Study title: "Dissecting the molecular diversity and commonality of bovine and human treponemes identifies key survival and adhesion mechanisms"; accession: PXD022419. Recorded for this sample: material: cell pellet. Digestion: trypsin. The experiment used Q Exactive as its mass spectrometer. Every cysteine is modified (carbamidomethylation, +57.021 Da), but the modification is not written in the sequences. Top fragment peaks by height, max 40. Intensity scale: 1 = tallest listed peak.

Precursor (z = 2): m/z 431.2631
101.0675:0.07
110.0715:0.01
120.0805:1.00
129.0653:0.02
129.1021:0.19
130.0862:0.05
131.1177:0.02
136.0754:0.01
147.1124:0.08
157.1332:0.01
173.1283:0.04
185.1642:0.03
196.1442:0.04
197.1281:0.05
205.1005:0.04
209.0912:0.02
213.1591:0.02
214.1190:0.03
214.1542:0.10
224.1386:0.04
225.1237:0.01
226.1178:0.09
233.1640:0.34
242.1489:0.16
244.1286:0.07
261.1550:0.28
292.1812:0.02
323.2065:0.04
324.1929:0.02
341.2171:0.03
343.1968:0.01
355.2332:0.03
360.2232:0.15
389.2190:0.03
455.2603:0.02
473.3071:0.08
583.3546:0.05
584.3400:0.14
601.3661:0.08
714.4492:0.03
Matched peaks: immonium F = 120.0805, y1-H2O = 129.1021, y1-NH3 = 130.0862, y1 = 147.1124, int IV-CO = 185.1642, int IV = 213.1591, int VN = 214.1190, int LQ-CO = 214.1542, a2 = 233.1640, int LQ = 242.1489, y2-NH3 = 244.1286, int QIV = 341.2171, y3-NH3 = 343.1968, int LQI = 355.2332, y3 = 360.2232, b3 = 389.2190, int QIVN = 455.2603, y4 = 473.3071, b5-H2O = 583.3546, b5-NH3 = 584.3400, b5 = 601.3661, y6 = 714.4492
Candidate peptides:
1. FLQIVNK, 99%
Formula: C41H68N10O10
Backbone bonds with an ion: 5 of 6
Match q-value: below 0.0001
Protein match: Uncharacterized protein TP-0789 domain-containing protein (HMPREF9195_01203, A0AA87NMH0)
Position in protein: 92-98
Observed mass: 860.512 Da